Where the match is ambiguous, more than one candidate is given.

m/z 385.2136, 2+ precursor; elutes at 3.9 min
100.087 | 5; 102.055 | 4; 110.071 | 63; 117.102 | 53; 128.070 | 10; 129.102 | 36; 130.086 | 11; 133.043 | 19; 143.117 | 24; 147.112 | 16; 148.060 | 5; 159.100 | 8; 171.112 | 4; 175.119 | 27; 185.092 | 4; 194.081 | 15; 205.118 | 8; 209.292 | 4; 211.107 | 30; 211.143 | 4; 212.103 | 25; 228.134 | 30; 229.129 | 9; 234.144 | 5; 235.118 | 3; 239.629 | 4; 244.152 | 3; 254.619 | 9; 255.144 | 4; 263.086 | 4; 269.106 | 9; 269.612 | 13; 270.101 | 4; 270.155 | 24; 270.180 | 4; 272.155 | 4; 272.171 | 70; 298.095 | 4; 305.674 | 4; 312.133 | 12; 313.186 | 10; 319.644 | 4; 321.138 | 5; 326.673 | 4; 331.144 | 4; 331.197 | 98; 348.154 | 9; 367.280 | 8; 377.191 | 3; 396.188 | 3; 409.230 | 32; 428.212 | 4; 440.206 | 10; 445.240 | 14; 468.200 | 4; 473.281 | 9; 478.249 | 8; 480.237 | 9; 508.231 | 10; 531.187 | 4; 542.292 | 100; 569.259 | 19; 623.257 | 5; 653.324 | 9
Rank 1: VQPNPSK
Est. probability: 98%
Alternative assignments: none
Modified residues: none
Molecular formula: C33H56N10O11
Theoretical neutral mass: 768.4130 Da
Intensity explained: 38%
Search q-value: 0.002
Protein match: E3 ubiquitin-protein ligase ARIH2 (ARIH2, O95376)
Taxon: Homo sapiens
Matched peaks: y1 = 147.112; y2 = 234.144; y3 = 331.197; y4 = 445.240; y5 = 542.292; b2 = 228.134; y1-H2O = 129.102; y1-NH3 = 130.086; y3-H2O = 313.186; y4-NH3 = 428.212; y6-NH3 = 653.324; y6-H2O^2 = 326.673; b2-NH3 = 211.107; int PNPS = 396.188

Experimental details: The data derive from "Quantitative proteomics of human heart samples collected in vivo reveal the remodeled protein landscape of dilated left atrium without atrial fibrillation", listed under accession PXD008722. Taxon: Homo sapiens. Conditions of this sample: material: right atrium biopsy; clinical group: mitral valve regurgitation; fraction: 3. Proteins were digested with trypsin. Run on Q Exactive, fragmented with HCD.